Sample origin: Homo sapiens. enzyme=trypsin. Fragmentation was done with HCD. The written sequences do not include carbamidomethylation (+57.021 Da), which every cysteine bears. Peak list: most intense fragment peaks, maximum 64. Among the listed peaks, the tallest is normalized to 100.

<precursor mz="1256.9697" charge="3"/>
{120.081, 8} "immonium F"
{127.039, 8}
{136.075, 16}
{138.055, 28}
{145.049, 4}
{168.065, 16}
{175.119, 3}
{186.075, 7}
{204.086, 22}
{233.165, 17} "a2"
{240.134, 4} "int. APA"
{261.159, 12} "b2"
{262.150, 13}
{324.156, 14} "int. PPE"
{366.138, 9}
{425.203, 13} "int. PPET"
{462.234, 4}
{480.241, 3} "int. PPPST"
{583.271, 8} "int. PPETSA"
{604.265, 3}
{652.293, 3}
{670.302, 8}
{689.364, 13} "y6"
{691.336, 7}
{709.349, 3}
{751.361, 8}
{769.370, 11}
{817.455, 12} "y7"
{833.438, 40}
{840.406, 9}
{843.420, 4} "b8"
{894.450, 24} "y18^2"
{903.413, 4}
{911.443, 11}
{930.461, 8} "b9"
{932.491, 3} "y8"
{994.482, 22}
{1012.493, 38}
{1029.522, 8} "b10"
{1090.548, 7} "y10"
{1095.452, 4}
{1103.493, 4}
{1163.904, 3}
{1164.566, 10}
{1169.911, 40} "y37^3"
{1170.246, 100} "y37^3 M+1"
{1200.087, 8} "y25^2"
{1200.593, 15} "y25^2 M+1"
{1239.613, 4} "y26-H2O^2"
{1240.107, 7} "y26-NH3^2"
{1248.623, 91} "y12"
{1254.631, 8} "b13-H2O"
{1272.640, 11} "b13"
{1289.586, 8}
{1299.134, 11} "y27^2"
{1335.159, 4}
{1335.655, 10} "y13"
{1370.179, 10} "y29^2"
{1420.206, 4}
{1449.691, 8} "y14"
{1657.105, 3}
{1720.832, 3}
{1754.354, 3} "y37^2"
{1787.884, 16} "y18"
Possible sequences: {"IFPPETSASVAATPPPSTASAPAAVNSSASADKPLSNMK via the M+1 peak": "90%"}
PTMs: none
Share of listed intensity explained: 60%
Protein match: Poly [ADP-ribose] polymerase 1 (PARP1, P09874)
Protein positions: 356-394
Species: Homo sapiens